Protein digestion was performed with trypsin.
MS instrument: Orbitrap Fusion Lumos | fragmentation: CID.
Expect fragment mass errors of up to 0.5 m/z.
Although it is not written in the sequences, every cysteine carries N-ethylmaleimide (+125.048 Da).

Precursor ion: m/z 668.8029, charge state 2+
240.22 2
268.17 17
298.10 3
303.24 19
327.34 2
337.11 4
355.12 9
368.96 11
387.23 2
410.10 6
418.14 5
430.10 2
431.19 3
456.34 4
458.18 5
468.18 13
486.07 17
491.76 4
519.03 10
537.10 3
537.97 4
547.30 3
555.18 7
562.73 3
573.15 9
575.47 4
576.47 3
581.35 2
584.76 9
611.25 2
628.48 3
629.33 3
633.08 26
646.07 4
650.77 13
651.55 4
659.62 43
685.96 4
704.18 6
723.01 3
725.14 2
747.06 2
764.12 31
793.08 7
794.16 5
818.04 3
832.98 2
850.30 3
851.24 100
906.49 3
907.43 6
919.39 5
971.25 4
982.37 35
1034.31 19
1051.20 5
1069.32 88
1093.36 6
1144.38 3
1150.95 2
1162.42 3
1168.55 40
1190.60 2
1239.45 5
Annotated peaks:
  240.22 a_3
  268.17 b_3
  303.24 y_3
  337.11 b_4-H2O
  355.12 b_4
  418.14 y_4
  458.18 a_5
  468.18 b_5-H2O
  486.07 b_5
  491.76 y_9²⁺
  584.76 y_11²⁺
  659.62 precursor-H2O²⁺
  851.24 y_8
  919.39 b_9
  982.37 y_9
  1034.31 b_10
  1069.32 y_10
  1144.38 b_12-H2O
  1162.42 b_12
  1168.55 y_11
  1239.45 y_12
Candidates, best first: {"PAVSMTMNSDGAR": 0.99}
PTMs: none; Theoretical neutral mass: 1335.5911 Da; Mass error: +0.1 ppm; Explained intensity: 65%; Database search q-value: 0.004; Measured neutral mass: 1335.591 Da; Residues the ladder does not order: T6-S9, G11-A12